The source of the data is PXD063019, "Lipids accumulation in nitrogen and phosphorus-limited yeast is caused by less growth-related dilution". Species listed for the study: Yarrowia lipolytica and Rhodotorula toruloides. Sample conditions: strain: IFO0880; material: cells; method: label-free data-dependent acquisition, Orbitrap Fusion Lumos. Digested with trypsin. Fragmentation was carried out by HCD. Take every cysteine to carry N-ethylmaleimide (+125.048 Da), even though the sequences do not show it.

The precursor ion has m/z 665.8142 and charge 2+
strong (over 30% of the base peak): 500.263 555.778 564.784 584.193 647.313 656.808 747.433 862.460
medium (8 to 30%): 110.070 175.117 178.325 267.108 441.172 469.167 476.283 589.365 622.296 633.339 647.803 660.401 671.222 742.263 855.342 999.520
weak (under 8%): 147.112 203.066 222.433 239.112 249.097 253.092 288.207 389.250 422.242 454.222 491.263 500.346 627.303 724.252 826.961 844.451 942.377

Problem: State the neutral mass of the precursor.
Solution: 1329.614 Da, where the mass equals 2 times (m/z − 1.00728).

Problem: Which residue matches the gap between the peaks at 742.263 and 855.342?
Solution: Subtraction gives 113.079, which matches the residue mass of leucine or isoleucine (L/I) (113.084).

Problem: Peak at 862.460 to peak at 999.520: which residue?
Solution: Subtraction gives 137.060, which matches the residue mass of histidine (H) (137.059).

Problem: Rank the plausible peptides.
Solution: SDEHDSALSTLR - 0.99

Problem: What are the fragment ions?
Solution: Imm-H at 110.070 | y1 at 175.117 | b2 at 203.066 | int. EH-CO at 239.112 | int. EH-H2O at 249.097 | int. HD at 253.092 | int. EH at 267.108 | y3 at 389.250 | a4 at 441.172 | b4 at 469.167 | y4 at 476.283 | y9-H2O^2+ at 491.263 | y9^2+ at 500.263 | y10-H2O^2+ at 555.778 | y10^2+ at 564.784 | b5 at 584.193 | y5 at 589.365 | y11^2+ at 622.296 | precursor-H2O^2+ at 656.808 | y6 at 660.401 | b6 at 671.222 | b7-H2O at 724.252 | b7 at 742.263 | y7 at 747.433 | y8-H2O at 844.451 | b8 at 855.342 | y8 at 862.460 | b9 at 942.377 | y9 at 999.520

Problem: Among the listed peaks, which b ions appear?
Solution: b2, b4, b5, b6, b7, b8 and b9.